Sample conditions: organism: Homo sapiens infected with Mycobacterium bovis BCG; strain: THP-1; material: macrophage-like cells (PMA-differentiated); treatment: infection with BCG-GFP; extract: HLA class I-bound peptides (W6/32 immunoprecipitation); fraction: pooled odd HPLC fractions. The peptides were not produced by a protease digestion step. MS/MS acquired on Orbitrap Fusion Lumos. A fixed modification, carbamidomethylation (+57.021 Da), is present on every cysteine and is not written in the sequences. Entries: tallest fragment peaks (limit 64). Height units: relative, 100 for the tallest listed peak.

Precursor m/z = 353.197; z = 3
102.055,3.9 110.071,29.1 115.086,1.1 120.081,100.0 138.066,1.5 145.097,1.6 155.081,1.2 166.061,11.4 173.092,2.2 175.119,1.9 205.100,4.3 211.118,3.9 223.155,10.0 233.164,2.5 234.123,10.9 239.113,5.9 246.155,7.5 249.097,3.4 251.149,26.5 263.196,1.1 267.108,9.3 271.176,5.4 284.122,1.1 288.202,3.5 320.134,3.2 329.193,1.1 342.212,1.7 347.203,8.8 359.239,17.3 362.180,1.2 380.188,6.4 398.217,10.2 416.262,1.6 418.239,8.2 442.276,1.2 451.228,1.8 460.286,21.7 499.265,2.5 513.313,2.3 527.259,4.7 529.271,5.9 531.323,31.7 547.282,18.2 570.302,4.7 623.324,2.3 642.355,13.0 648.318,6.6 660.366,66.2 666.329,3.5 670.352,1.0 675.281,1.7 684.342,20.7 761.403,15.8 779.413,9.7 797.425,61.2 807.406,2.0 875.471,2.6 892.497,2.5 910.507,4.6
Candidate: FLHEATARL, confident, 99%
Chemical formula: C48H76N14O13
Intensity explained: 74%
Bonds covered: 7 of 8
Precursor neutral mass: 1056.569 Da
Annotated peaks: 102.055 is immonium E, 110.071 is immonium H, 120.081 is immonium F, 145.097 is internal-AT-CO, 155.081 is internal-AT-H2O, 173.092 is internal-AT, 223.155 is internal-LH-CO, 233.164 is a2, 239.113 is internal-HE-CO, 249.097 is internal-HE-H2O, 251.149 is internal-LH, 267.108 is internal-HE, 271.176 is y2-NH3, 288.202 is y2, 329.193 is internal-TAR, 342.212 is y3-NH3, 359.239 is y3, 398.217 is b3, 442.276 is y4-H2O, 451.228 is internal-LHEA, 460.286 is y4, 499.265 is a4, 513.313 is y5-H2O, 527.259 is b4, 531.323 is y5, 642.355 is y6-H2O, 660.366 is y6, 779.413 is y7-H2O, 797.425 is y7, 892.497 is y8-H2O, 910.507 is y8